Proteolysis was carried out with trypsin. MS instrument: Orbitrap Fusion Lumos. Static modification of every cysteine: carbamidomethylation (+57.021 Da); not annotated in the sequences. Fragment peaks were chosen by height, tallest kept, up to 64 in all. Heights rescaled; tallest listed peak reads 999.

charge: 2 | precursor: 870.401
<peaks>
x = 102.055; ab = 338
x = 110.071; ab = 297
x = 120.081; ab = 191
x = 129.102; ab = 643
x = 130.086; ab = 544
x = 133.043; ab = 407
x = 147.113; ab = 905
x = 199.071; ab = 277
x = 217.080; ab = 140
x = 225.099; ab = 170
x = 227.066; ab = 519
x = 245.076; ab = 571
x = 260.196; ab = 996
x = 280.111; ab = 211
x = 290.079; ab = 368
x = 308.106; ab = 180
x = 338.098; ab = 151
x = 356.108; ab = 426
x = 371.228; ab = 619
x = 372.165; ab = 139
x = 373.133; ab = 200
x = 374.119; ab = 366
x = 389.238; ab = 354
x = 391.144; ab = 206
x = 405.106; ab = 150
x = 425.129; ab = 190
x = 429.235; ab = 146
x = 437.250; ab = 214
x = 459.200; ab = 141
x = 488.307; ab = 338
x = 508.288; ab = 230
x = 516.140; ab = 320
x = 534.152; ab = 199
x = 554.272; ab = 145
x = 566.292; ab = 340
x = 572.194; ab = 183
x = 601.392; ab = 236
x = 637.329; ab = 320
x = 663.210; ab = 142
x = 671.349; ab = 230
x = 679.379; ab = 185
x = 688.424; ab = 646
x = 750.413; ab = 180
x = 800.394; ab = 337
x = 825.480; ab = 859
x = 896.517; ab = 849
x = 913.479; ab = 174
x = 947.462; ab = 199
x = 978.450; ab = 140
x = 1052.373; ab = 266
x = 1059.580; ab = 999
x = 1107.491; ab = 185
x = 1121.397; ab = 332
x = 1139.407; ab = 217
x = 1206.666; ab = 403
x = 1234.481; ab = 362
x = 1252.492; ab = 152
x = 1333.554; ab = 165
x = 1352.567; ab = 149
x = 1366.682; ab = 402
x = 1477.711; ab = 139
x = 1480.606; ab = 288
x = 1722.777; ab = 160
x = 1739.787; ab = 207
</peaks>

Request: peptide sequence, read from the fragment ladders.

At charge 2+, a precursor m/z of 870.401 gives a neutral mass of 1738.787 Da.

y series, read from the C-terminus, beginning at water plus a proton (19.018):
y1 147.113: +128.095 = K
y2 260.196: +113.083 = L/I
y3 389.238: +129.042 = E
y4 488.307: +99.069 = V
y5 601.392: +113.085 = L/I
y6 688.424: +87.032 = S
y7 825.480: +137.056 = H
y8 896.517: +71.037 = A
y9 1059.580: +163.063 = Y
y11 1366.682: +307.102 = a gap (could be C(+57.02) + F, in either order)
End of the y ladder to MH+: 373.11 = an unresolved gap

b series, read from the N-terminus, starting from a proton (1.007):
b2 245.076: +244.069 = a gap (could be D + E, or M(+15.99) + P, in either order)
b3 374.119: +129.043 = E
b4 534.152: +160.033 = C(+57.02)
b? 1052.373: +518.221 = an unresolved gap
b? 1139.407: +87.034 = S
b? 1252.492: +113.085 = L/I
b? 1480.606: +228.114 = a gap (could be D + L/I, or E + V, in either order)
From the end of the b ladder to the whole peptide (MH+, less water): 241.18 = a gap (could be K + L/I, in either order)

From b 534.152, y 1059.580 and the neutral mass: 147.07 = F

The steps fix (244.069 Da)ECFYAHSLVELK, where a mass stands for residues that they leave open. Mass does not tell L from I, so L stands for either.

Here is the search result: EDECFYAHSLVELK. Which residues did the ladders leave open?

The gap of 244.069 is ED, calculated 244.070.
Peptide mass: 1738.787 Da (calculated).

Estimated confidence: 0.99
Labelled peaks: 1059.580 is y9 | 260.196 is y2 | 147.113 is y1 | 825.480 is y7 | 896.517 is y8 | 688.424 is y6 | 129.102 is y1-H2O | 371.228 is y3-H2O | 245.076 is b2 | 130.086 is y1-NH3 | 227.066 is b2-H2O | 356.108 is b3-H2O | 133.043 is immonium C(cam) | 1366.682 is y11 | 290.079 is int(EC) | 374.119 is b3 | 1234.481 is b10-H2O | 389.238 is y3 | 488.307 is y4 | 102.055 is a1 | 1121.397 is b9-H2O | 516.140 is b4-H2O | 110.071 is immonium H | 1480.606 is b12 | 1052.373 is b8 | 601.392 is y5 | 1139.407 is b9 | 437.250 is int(HSLV) | 280.111 is int(CF-CO) | 1739.787 is precursor | 534.152 is b4 | 120.081 is immonium F | 308.106 is int(CF) | 225.099 is int(HS) | 1333.554 is b11-H2O | 1252.492 is b10 | 405.106 is int(DEC) | 429.235 is int(SLVE) | 663.210 is b5-H2O | 459.200 is int(YAHS) | 217.080 is a2 | 1477.711 is y12-H2O | 372.165 is int(YAH)